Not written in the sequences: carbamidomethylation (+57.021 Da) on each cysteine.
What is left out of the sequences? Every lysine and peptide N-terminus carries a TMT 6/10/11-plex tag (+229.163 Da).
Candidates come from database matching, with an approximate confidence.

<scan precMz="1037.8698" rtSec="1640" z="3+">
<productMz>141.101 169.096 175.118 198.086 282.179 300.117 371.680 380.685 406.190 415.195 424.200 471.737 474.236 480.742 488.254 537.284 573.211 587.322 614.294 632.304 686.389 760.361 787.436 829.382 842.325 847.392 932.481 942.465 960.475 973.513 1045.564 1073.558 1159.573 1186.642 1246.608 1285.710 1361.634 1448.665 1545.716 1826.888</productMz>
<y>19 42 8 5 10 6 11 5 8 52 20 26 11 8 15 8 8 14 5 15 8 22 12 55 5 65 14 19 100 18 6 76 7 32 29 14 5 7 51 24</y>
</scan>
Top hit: EDGTQSLIIVPALPSDSGEWTVVAQNR
Estimated probability: 0.99
Next best: nothing close
Modifications: only the fixed ones
Mass error: -6.8 ppm
Bond coverage: 19 of 26
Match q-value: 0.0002
Order not shown by the fragments: E1-D2, G3-T4, P11-L13, G18-E19, A24-N26
Interpreted peaks:
* 141.101 = internal-PA-CO
* 169.096 = internal-PA
* 175.118 = y1
* 282.179 = internal-PAL
* 300.117 = internal-PSD
* 474.236 = b2
* 488.254 = y4
* 573.211 = internal-PSDSGE
* 587.322 = y5
* 614.294 = b4-H2O
* 632.304 = b4
* 686.389 = y6
* 760.361 = b5
* 787.436 = y7
* 829.382 = b6-H2O
* 847.392 = b6
* 932.481 = a7
* 942.465 = b7-H2O
* 960.475 = b7
* 973.513 = y8
* 1045.564 = a8
* 1073.558 = b8
* 1159.573 = y10
* 1186.642 = b9
* 1246.608 = y11
* 1285.710 = b10
* 1361.634 = y12
* 1448.665 = y13
* 1545.716 = y14
* 1826.888 = y17

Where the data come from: Digestion of the proteins employed trypsin. Fragmented using HCD.